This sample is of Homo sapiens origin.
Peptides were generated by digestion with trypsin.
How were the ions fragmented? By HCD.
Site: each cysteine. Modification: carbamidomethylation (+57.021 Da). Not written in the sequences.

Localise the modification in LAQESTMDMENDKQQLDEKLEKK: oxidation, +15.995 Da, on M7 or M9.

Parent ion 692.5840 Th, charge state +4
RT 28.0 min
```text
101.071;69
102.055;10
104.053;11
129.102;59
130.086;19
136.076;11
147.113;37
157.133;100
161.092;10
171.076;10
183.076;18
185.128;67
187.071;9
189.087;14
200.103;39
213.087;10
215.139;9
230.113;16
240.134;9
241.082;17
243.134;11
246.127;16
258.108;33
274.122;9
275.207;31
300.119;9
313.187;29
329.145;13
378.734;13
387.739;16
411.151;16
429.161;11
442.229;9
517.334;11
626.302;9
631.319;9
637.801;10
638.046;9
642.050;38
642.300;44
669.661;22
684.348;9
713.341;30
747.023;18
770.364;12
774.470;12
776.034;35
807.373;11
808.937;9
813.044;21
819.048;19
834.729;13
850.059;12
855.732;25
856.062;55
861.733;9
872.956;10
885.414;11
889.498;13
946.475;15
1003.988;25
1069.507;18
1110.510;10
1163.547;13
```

It is M9, and not M7, that fits y16 3+ at 669.661, y15 2+ at 946.475 and y16 2+ at 1003.988. Site = M9; peptide = LAQESTMDM(ox)ENDKQQLDEKLEKK.

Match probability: 0.98
Marked peaks: Q immonium = 101.071, E immonium = 102.055, M immonium = 104.053, y1-H2O = 129.102, y1-NH3 = 130.086, y1 = 147.113, a2 = 157.133, internal ST-CO = 161.092, internal ST-H2O = 171.076, b2 = 185.128, internal ST = 189.087, internal AQ = 200.103, internal LE-CO = 215.139, internal QE-CO = 230.113, internal LE = 243.134, internal QE = 258.108, y2 = 275.207, b3 = 313.187, internal AQE = 329.145, y6-H2O 2+ = 378.734, y6 2+ = 387.739, b4 = 442.229, y4 = 517.334, y15 3+ = 631.319, y16 3+ = 669.661, y17 3+ = 713.341, y18 3+ = 747.023, y6 = 774.470, y19 3+ = 776.034, y20 3+ = 819.048, y21 3+ = 861.733, y14 2+ = 872.956, y22 3+ = 885.414, y7 = 889.498, y15 2+ = 946.475, y16 2+ = 1003.988, y17 2+ = 1069.507, y19 2+ = 1163.547